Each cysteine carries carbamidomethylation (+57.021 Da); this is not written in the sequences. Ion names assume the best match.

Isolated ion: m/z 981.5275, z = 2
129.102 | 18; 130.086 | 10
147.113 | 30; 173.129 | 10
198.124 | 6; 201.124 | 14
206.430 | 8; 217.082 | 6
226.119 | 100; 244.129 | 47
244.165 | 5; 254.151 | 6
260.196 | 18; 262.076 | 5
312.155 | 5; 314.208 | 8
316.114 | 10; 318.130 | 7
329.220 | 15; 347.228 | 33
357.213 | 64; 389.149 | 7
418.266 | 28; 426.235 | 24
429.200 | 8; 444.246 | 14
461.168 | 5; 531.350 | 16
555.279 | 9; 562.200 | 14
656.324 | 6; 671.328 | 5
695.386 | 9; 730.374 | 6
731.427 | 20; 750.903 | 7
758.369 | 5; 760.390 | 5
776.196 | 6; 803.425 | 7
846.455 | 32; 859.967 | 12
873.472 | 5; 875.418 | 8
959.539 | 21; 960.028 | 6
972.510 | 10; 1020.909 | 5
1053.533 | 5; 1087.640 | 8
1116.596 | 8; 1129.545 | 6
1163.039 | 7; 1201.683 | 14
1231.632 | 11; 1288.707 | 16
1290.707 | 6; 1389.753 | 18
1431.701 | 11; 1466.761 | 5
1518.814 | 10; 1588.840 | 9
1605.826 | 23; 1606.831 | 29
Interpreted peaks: 147.113 -> y1; 260.196 -> y2; 347.228 -> y3; 418.266 -> y4; 531.350 -> y5; 731.427 -> y7; 846.455 -> y8; 959.539 -> y9; 1087.640 -> y10; 1201.683 -> y11; 1288.707 -> y12; 1389.753 -> y13; 695.386 -> y13++; 1518.814 -> y14; 1605.826 -> y15; 803.425 -> y15++; 859.967 -> y16++; 244.129 -> b2; 357.213 -> b3; 444.246 -> b4; 875.418 -> b8; 1116.596 -> b10; 1231.632 -> b11; 1431.701 -> b13; 129.102 -> y1-H2O; 130.086 -> y1-NH3; 750.903 -> y14-H2O++; 226.119 -> b2-H2O; 426.235 -> b4-H2O; 555.279 -> b5-H2O; 656.324 -> b6-H2O; 329.220 -> a3; 972.510 -> precursor-H2O++; 173.129 -> int. IS-CO; 201.124 -> int. IS; 217.082 -> int. SE; 314.208 -> int. IIS; 316.114 -> int. DAE; 318.130 -> int. SET; 429.200 -> int. IDAE; 1606.831 -> y15 13C
Peptide: (+43.01)-SIISETSNKIDAEIASLK
Confidence: 99%
Other contenders: none found
PTMs: carbamylation on the N-terminus | Elemental formula: C83H144N22O32 | Theoretical neutral mass: 1961.0317 Da | Error: +4.5 ppm | Backbone bonds with an ion: 15 of 17 | Protein's organism: Homo sapiens | Neutral mass: 1961.040 Da | Residues the ladder does not order: S1-I2, A12-E13

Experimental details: Species: Homo sapiens. The sample: clinical group: histologically normal; time: adult; material: CD4+ T cells; extract: basic reversed-phase peptide fractionation; method: basic reversed-phase fractionation, LTQ Orbitrap Elite; fraction: 09. Proteolysis: trypsin. Dissociation method: HCD.